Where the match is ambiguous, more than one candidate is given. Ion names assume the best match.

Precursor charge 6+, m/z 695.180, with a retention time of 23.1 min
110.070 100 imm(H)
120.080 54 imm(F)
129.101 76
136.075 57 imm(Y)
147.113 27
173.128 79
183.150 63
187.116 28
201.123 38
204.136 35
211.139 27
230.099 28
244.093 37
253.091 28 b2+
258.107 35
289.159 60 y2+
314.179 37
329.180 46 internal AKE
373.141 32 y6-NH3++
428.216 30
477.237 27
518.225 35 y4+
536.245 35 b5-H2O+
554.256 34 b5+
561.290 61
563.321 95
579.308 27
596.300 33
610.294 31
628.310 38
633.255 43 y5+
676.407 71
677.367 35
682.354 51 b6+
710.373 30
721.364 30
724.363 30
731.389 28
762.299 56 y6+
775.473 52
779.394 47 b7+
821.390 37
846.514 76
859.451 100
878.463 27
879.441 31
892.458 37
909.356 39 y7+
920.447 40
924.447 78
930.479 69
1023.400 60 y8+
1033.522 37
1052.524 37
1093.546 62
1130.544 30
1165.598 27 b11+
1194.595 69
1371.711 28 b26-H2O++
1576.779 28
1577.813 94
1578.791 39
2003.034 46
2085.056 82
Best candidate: HDTSLKPISVSYNPATAKEIINVGHSFHVNFEDNDNR
P(correct): 0.90
Molecular formula: C182H277N53O60
Theoretical neutral mass: 4165.0253 Da
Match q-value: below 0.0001
Order not shown by the fragments: H1-D2, T3-L5, I8-S11, Y12-V29, N34-D35, N36-R37

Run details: The study covers Homo sapiens and Trypanosoma cruzi cruzi. Proteins were subjected to digestion with trypsin. Spectra from TripleTOF 6600.